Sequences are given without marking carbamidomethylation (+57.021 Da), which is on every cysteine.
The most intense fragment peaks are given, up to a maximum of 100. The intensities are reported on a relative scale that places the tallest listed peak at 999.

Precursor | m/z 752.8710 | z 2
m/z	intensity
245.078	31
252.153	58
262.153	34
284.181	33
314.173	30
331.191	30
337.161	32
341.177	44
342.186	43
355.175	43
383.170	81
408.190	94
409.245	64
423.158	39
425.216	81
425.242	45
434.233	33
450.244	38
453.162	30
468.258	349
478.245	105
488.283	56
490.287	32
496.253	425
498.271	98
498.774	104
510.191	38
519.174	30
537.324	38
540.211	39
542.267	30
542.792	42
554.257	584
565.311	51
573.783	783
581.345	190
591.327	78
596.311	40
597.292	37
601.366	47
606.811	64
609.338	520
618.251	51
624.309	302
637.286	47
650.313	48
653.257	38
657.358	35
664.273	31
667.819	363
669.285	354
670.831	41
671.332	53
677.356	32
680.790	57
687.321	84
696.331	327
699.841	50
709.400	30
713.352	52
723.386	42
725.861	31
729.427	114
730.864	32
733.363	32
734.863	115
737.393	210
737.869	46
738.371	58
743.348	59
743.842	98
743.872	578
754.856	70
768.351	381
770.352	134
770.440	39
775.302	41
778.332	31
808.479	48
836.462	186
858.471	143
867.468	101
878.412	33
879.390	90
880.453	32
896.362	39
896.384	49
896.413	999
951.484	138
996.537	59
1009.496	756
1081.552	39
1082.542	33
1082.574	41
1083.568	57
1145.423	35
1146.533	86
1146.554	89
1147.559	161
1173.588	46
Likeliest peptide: LGSTHLQVDEYSR - 99%
PTMs: none | Elemental formula: C64H101N19O23 | Theoretical neutral mass: 1503.7318 Da | Error: -2.9 ppm | Share of listed intensity explained: 69% | Bonds covered: 11 of 12 | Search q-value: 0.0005 | Order not fixed by the main ion series: S12-R13
Assignments: 245.078 = DE internal, 262.153 = y(2), 341.177 = b(4)-H2O, 383.170 = GSTH internal, 408.190 = y(3)-NH3, 425.216 = y(3), 468.258 = a(5), 478.245 = b(5)-H2O, 496.253 = b(5), 554.257 = y(4), 573.783 = y(9)²⁺, 581.345 = a(6), 591.327 = b(6)-H2O, 609.338 = b(6), 624.309 = y(10)²⁺, 667.819 = y(11)²⁺, 669.285 = y(5), 687.321 = y(12)-H2O²⁺, 696.331 = y(12)²⁺, 709.400 = a(7), 737.393 = b(7), 743.872 = p-H2O²⁺, 768.351 = y(6), 836.462 = b(8), 878.412 = y(7)-H2O, 879.390 = y(7)-NH3, 896.413 = y(7), 951.484 = b(9), 1009.496 = y(8), 1146.554 = y(9)

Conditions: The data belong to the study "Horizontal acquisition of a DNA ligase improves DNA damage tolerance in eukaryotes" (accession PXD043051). Taxonomy: Adineta vaga. For digestion, trypsin was used. What were the spectra measured on? timsTOF Pro.